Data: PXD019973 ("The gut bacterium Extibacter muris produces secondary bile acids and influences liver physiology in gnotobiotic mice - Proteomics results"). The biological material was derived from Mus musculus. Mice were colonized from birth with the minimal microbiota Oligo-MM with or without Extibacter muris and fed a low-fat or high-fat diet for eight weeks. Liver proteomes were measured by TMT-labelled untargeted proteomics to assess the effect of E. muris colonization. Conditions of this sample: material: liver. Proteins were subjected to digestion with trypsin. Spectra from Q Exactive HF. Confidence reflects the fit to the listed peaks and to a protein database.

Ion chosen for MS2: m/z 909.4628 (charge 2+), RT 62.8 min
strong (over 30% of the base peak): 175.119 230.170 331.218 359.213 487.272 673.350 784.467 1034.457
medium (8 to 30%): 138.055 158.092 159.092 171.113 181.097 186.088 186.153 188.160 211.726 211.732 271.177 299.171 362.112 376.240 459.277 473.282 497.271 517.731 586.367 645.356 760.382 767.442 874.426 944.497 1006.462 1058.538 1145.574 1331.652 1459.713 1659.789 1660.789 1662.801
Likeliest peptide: (+229.16)-EQWSNC(+57.02)PTIGQIR
Reliability: 99%
PTMs: a TMT 6/10/11-plex tag on the N-terminus and carbamidomethylation on C6; Chemical formula: C75[13C]4H125N22[15N]O24S; Theoretical neutral mass: 1816.9093 Da; Precursor mass error: +1.0 ppm; Backbone bonds with an ion: 9 of 12; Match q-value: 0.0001; Source protein: Cathepsin B (Ctsb, P10605); Location: 88-100; Taxon: Mus musculus; Neutral mass: 1816.911 Da; Residues the ladder does not order: P7-T8, G10-I12
Peak labels: y1 (175.119), y4 (473.282), y5 (586.367), y7 (784.467), y8 (944.497), y9 (1058.538), y10 (1145.574), y11 (1331.652), y12 (1459.713), b1 (359.213), b2 (487.272), b3 (673.350), b4 (760.382), b5 (874.426), b6 (1034.457), y1-NH3 (158.092), y2-NH3 (271.177), y7-NH3 (767.442), a1 (331.218), a2 (459.277), a3 (645.356), a6 (1006.462), internal IG (171.113), internal GQ (186.088), internal IGQ (299.171), internal SNC(+57.02) (362.112), internal PTIGQ (497.271), immonium W (159.092), tag ion (230.170)